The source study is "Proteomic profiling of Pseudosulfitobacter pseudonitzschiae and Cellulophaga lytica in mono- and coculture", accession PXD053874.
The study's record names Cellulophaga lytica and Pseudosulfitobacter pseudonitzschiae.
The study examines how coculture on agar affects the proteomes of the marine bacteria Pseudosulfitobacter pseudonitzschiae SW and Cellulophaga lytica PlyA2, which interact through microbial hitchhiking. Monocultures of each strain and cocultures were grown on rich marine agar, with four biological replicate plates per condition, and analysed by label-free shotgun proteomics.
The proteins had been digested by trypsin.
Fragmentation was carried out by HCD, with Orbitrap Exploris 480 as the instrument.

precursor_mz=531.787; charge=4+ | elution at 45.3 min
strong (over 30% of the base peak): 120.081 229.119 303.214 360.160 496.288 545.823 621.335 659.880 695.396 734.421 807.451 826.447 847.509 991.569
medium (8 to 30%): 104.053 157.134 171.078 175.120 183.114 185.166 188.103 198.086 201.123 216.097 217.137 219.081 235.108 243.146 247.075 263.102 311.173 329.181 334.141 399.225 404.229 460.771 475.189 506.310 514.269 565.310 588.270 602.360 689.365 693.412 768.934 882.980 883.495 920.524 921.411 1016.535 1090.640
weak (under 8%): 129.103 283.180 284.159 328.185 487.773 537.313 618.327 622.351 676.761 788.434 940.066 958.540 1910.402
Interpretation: IDMLDFADLVAINKFDKR (prob. 99%)
Elemental formula: C96H154N24O28S; Calculated mass: 2123.1085 Da; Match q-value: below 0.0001; Organism: Cellulophaga lytica; Observed mass: 2123.119 Da; Order taken from the database: I1-D2, F15-D16
Peak annotations: 496.29 is y8 2+, 303.21 is y2, 545.82 is y9 2+, 659.88 is y11 2+, 120.08 is immonium F, 826.45 is y14 2+, 807.45 is y6, 360.16 is b3, 991.57 is y8, 229.12 is b2, 695.40 is y12 2+, 201.12 is a2, 602.36 is y10 2+, 882.98 is y15 2+, 768.93 is y13 2+, 920.52 is y7, 588.27 is b5, 565.31 is y4, 460.77 is y7 2+, 219.08 is internal DM-CO, 104.05 is immonium M, 921.41 is b8, 175.12 is y1, 247.08 is internal DM, 404.23 is y6 2+, 693.41 is y5, 475.19 is internal DMLD, 334.14 is internal DFA, 399.23 is internal ADLV, 263.10 is internal DF, 235.11 is internal DF-CO, 1090.64 is y9, 243.15 is internal NK, 537.31 is y9-NH3 2+, 487.77 is y8-NH3 2+